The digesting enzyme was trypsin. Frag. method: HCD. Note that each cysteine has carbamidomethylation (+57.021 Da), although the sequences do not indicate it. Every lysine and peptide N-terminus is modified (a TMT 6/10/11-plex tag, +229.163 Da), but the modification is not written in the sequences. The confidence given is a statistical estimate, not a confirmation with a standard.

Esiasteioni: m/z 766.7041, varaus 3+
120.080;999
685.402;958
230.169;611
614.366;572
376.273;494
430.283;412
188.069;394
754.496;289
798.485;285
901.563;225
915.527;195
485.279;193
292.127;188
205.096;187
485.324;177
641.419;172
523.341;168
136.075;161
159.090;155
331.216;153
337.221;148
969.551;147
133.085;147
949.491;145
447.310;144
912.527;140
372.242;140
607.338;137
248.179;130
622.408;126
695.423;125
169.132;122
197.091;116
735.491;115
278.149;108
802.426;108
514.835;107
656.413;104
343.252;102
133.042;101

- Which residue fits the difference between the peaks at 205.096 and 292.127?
  The gap is 87.031, which matches serine (S), residue mass 87.032.

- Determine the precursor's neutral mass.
  Neutral mass = 3 × (m/z − 1.00728) = 2297.090 Da.

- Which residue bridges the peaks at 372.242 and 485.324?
  Difference 113.082, in line with leucine or isoleucine (L/I) (residue mass 113.084).

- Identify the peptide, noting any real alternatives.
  {"AALEAINGFNLFGNQGCSW": "firm, 99%"}

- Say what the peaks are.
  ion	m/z
immonium F	120.080
b5	685.402
cleaved tag	230.169
b4	614.366
b6	798.485
y2	292.127
y1	205.096
b3	485.324
immonium W	159.090
b8	969.551
b7	912.527
b2	372.242
immonium C(cam)	133.042

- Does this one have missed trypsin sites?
  No, none.